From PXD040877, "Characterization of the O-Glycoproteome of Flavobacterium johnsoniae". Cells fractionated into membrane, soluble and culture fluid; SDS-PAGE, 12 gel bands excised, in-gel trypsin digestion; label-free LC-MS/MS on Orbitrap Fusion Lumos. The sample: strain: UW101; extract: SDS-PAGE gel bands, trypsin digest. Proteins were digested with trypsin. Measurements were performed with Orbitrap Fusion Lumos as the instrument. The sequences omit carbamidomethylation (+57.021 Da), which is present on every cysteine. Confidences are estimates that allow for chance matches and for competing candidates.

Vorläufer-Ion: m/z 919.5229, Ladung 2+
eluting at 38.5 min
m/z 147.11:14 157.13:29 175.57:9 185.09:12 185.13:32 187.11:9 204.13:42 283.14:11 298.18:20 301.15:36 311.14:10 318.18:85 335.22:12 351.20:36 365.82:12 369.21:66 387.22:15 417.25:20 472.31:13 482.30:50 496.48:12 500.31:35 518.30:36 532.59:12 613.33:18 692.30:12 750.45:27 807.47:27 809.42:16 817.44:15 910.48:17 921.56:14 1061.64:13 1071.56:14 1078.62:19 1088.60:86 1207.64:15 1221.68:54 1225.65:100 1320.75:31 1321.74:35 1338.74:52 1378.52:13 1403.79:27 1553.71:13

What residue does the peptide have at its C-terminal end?
Lysine, written K.

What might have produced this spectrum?
AITTILHGLTGE[Methyl]VTVNGK
Estimated confidence: fairly confident

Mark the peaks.
147.11 is y1+, 204.13 is y2+, 318.18 is y3+, 417.25 is y4+, 518.30 is y5+, 817.44 is y8+, 1088.60 is y11+, 1225.65 is y12+, 613.33 is y12++, 1338.74 is y13+, 185.13 is b2+, 387.22 is b4+, 500.31 is b5+, 750.45 is b7+, 807.47 is b8+, 1078.62 is b11+, 1221.68 is b12+, 1320.75 is b13+, 187.11 is y2-NH3+, 301.15 is y3-NH3+, 1071.56 is y11-NH3+, 1207.64 is y12-H2O+, 369.21 is b4-H2O+, 482.30 is b5-H2O+, 1403.79 is b14-H2O+, 157.13 is a2+, 472.31 is a5+

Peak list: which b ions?
b2, b4, b5, b7, b8, b11, b12 and b13.

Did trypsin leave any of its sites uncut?
The peptide contains none.